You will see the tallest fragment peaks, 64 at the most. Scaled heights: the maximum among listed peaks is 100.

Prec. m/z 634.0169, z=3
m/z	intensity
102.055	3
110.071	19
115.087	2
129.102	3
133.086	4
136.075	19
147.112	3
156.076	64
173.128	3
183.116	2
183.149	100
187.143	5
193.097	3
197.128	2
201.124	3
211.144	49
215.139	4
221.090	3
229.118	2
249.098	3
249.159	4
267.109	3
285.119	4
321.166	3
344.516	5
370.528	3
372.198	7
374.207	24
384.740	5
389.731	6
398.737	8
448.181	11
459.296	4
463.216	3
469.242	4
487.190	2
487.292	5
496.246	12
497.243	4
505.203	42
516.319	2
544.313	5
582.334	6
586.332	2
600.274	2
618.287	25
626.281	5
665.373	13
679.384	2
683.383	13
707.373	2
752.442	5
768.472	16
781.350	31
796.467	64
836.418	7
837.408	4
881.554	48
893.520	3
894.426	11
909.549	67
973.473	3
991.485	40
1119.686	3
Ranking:
  GGTRPITLIPIYIGYEH	firm
PTMs: none | Theoretical neutral mass: 1899.0254 Da | Share of listed intensity explained: 89% | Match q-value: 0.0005 | Measured neutral mass: 1899.029 Da | Termini: one end was not made by the enzyme
Ion assignments:
102.055	3	imm. E
110.071	19	imm. H
115.087	2	unassigned
129.102	3	unassigned
133.086	4	unassigned
136.075	19	imm. Y
147.112	3	unassigned
156.076	64	y1
173.128	3	unassigned
183.116	2	unassigned
183.149	100	int(PI-CO)
187.143	5	int(IT-CO)
193.097	3	int(GY-CO)
197.128	2	int(IT-H2O)
201.124	3	unassigned
211.144	49	int(PI)
215.139	4	int(IT)
221.090	3	int(GY)
229.118	2	unassigned
249.098	3	unassigned
249.159	4	unassigned
267.109	3	y2-H2O
285.119	4	y2
321.166	3	unassigned
344.516	5	unassigned
370.528	3	unassigned
372.198	7	b4
374.207	24	int(PIY)
384.740	5	unassigned
389.731	6	b8-H2O++
398.737	8	b8++
448.181	11	y3
459.296	4	unassigned
463.216	3	int(IGYE)
469.242	4	unassigned
487.190	2	y4-H2O
487.292	5	int(IPIY)
496.246	12	y8++
497.243	4	unassigned
505.203	42	y4
516.319	2	unassigned
544.313	5	int(PIYIG)
582.334	6	b6
586.332	2	unassigned
600.274	2	y5-H2O
618.287	25	y5
626.281	5	unassigned
665.373	13	b7-H2O
679.384	2	unassigned
683.383	13	b7
707.373	2	int(PIYIGY)
752.442	5	unassigned
768.472	16	a8
781.350	31	y6
796.467	64	b8
836.418	7	unassigned
837.408	4	unassigned
881.554	48	a9
893.520	3	unassigned
894.426	11	y7
909.549	67	b9
973.473	3	y8-H2O
991.485	40	y8
1119.686	3	b11

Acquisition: Experimental condition: material: cell-free expression reaction (PURE system); time: 16 h at 37 °C; extract: tryptic digest. The peptides result from digestion with trypsin. MS/MS acquired on Q Exactive.